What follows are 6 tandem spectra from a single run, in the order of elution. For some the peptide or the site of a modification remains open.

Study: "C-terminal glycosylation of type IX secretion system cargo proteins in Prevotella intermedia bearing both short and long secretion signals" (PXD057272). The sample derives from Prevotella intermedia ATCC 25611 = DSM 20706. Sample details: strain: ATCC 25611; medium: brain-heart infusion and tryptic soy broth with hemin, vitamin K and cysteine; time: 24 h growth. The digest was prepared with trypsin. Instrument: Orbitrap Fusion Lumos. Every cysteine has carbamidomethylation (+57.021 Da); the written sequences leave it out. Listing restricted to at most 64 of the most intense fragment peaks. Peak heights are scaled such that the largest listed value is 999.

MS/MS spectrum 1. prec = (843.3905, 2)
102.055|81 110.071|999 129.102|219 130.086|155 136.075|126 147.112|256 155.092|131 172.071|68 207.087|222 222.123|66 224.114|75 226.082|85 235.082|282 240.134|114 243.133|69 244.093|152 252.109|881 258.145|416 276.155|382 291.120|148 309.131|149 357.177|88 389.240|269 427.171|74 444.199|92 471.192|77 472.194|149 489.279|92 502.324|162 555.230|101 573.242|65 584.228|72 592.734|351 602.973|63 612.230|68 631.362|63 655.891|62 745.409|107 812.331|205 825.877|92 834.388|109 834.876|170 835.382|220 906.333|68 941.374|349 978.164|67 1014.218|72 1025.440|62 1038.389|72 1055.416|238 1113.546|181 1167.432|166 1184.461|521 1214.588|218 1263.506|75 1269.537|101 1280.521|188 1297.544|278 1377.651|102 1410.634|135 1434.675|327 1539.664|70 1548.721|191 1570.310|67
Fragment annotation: 147.112 y1 +K, 276.155 y2 +E, 389.240 y3 +I, 502.324 y4 +L, 631.362 y5 +E, 745.409 y6 +N, 1113.546 y10, 1214.588 y11 +T, 1377.651 y12 +Y, 1434.675 y13 +G, 1548.721 y14 +N, 252.109 b2 +HN, 309.131 b3 +G, 472.194 b4 +Y, 573.242 b5 +T, 812.331 b8 +E[-18.0106]GA, 941.374 b9 +E, 471.192 b9²⁺, 1055.416 b10 +N, 1184.461 b11 +E, 592.734 b11²⁺, 1297.544 b12 +L, 1410.634 b13 +I, 1539.664 b14 +E, 129.102 y1-H2O, 130.086 y1-NH3, 258.145 y2-H2O, 235.082 b2-NH3, 291.120 b3-H2O, 555.230 b5-H2O, 1038.389 b10-NH3, 1167.432 b11-NH3, 1280.521 b12-NH3, 224.114 a2, 444.199 a4, 834.388 parent-H2O²⁺, 834.876 parent-NH3²⁺, 172.071 internal NG, 226.082 internal EN-H2O, 243.133 internal EL, 244.093 internal EN, 357.177 internal NEL, 102.055 imm E, 110.071 imm H, 136.075 imm Y, 835.382 parent-NH3²⁺ M+1
Candidate peptides:
* HNGYTE[-18.0106]GAENELIEK (favoured)
* HNGYTEGAE[-18.0106]NELIEK (outside chance)
The doubt is over which residue is modified.

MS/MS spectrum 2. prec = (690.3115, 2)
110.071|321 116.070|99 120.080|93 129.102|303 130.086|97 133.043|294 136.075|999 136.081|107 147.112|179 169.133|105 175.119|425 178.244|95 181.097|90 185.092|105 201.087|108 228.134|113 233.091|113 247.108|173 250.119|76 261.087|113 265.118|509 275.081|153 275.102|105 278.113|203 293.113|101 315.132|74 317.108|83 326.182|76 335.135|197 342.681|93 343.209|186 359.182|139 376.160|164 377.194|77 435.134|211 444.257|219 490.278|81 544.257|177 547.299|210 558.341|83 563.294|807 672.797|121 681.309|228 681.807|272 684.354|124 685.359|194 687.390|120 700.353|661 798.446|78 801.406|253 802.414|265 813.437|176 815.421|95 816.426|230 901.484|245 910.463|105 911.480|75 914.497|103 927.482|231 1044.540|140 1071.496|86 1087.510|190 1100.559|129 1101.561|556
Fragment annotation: 175.119 y1 +R, 563.294 y4 +GLW[+31.9898], 700.353 y5 +H, 813.437 y6 +L, 927.482 y7 +N, 1087.510 y8 +C, 544.257 y8²⁺, 293.113 b2 +EY, 376.160 y2-NH3, 275.102 b2-H2O, 435.134 b3-H2O, 265.118 a2, 681.309 parent-H2O²⁺, 228.134 internal NL, 275.081 internal CN, 110.071 imm H, 133.043 imm C(cam), 136.075 imm Y, 681.807 parent-H2O²⁺ M+1
Candidate peptides:
* EYCNLHGLW[+31.9898]R (probable)

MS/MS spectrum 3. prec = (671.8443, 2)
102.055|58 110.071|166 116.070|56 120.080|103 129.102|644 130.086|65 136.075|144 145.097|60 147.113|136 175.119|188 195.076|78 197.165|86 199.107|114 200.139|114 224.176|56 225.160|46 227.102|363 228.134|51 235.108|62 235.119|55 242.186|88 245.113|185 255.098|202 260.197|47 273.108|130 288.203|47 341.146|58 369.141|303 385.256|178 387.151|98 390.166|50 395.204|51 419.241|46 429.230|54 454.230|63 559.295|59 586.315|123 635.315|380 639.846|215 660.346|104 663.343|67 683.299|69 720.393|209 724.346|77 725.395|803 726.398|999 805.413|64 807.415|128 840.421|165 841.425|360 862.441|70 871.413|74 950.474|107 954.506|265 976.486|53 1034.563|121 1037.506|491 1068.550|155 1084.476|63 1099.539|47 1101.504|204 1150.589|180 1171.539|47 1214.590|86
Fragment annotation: 175.119 y1 +R, 419.241 y3 +PF, 724.346 y6 +TGM[+15.9949], 871.413 y7 +F, 1101.504 y9 +SE[+14.0157], 1214.590 y10 +L, 242.186 b2 +KL, 720.393 b6, 559.295 y5-CH4SO, 660.346 y6-CH4SO, 807.415 y7-CH4SO, 950.474 y8-CH4SO, 1037.506 y9-CH4SO, 1084.476 y9-NH3, 1150.589 y10-CH4SO, 224.176 b2-H2O, 225.160 b2-NH3, 639.846 parent-CH4SO²⁺, 120.080 imm F
Candidate peptides:
* KLSE[+14.0157]FTGM[+15.9949]PFR (uncertain)

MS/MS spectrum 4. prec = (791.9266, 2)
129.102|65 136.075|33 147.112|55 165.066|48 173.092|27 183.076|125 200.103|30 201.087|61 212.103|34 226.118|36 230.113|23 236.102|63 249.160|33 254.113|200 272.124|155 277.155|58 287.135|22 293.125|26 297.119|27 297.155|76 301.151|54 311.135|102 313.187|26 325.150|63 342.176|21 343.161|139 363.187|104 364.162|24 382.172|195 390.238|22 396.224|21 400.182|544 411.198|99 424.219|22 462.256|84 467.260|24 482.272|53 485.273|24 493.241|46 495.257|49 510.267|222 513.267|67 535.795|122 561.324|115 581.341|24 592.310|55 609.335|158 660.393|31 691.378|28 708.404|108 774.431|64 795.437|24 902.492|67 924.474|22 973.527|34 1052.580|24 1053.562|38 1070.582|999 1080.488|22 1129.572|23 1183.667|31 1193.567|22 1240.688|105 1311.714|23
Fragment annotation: 147.112 y1 +K, 363.187 y3 +SE, 462.256 y4 +V, 561.324 y5 +V, 660.393 y6 +V, 774.431 y7 +N, 902.492 y8 +Q, 973.527 y9 +A, 1070.582 y10 +P, 535.795 y10²⁺, 1183.667 y11 +L, 1240.688 y12 +G, 1311.714 y13 +A, 201.087 b2 +[+42.0106]-AS, 272.124 b3 +A, 343.161 b4 +A, 400.182 b5 +G, 513.267 b6 +L, 129.102 y1-H2O, 1052.580 y10-H2O, 1053.562 y10-NH3, 183.076 b2-H2O, 254.113 b3-H2O, 325.150 b4-H2O, 382.172 b5-H2O, 495.257 b6-H2O, 592.310 b7-H2O, 173.092 a2, 485.273 a6, 200.103 internal AQ, 212.103 internal SAA-H2O, 230.113 internal SAA, 287.135 internal SAAG, 297.155 internal PAQ, 313.187 internal NVV, 342.176 internal QNV, 411.198 internal PAQN, 510.267 internal PAQNV, 609.335 internal PAQNVV
Candidate peptides:
* [+42.0106]-ASAAGLPAQNVVVSEK (favoured)

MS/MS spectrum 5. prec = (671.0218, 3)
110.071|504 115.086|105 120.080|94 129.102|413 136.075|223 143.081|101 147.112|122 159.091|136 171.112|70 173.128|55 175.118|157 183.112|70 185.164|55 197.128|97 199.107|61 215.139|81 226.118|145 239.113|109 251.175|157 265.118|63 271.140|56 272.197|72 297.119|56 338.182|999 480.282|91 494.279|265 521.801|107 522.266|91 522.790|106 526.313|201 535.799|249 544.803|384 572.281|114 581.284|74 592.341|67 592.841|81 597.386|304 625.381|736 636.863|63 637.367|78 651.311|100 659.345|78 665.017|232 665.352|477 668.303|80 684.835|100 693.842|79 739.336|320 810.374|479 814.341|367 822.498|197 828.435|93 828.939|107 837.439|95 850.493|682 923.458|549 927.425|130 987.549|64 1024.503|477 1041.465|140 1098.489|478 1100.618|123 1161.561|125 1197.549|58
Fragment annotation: 175.118 y1 +R, 338.182 y2 +Y, 668.303 y5 +NTD, 739.336 y6 +A, 810.374 y7 +A, 923.458 y8 +L, 1024.503 y9 +T, 1161.561 y10 +H, 581.284 y10²⁺, 693.842 y12²⁺ +PQ, 526.313 b4, 625.381 b5 +V, 850.493 b7 +PQ, 987.549 b8 +H, 494.279 b8²⁺, 544.803 b9²⁺ +T, 636.863 b11²⁺ +LA, 837.439 b15²⁺, 572.281 y10-H2O²⁺, 684.835 y12-H2O²⁺, 535.799 b9-H2O²⁺, 592.341 b10-H2O²⁺, 828.435 b15-H2O²⁺, 597.386 a5, 822.498 a7, 665.017 parent-H2O³⁺, 665.352 parent-NH3³⁺, 115.086 internal AA-CO, 143.081 internal AA, 197.128 internal VP, 215.139 internal TL, 226.118 internal PQ, 239.113 internal HT, 110.071 imm H, 120.080 imm F, 136.075 imm Y, 592.841 b10-H2O²⁺ M+1, 637.367 b11²⁺ M+1, 828.939 b15-H2O²⁺ M+1
Candidate peptides:
* [+26.0157]-RVPFVPQHTLAANTDYR (favoured)

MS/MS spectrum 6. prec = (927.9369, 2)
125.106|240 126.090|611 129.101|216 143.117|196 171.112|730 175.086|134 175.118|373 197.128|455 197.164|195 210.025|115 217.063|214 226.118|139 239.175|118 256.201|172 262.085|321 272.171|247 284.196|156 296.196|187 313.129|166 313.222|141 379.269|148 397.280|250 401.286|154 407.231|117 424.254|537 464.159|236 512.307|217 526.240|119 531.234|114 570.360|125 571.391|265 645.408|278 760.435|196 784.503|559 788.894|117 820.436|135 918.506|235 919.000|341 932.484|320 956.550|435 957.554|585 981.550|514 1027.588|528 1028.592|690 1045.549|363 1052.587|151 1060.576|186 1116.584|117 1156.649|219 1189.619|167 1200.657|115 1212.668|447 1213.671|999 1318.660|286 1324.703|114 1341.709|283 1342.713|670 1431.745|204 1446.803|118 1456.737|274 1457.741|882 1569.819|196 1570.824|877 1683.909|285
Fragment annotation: 407.231 y3 +M[+15.9949]LK, 820.436 y6 +WNL, 1045.549 y8 +PQ, 1116.584 y9 +A, 464.159 b3 +MNW[+31.9898], 129.101 y1-H2O, 570.360 y5-CH4SO, 981.550 y8-CH4SO, 1052.587 y9-CH4SO
Candidate peptides:
* MNW[+31.9898]QFAPQWNLM[+15.9949]LK (outside chance)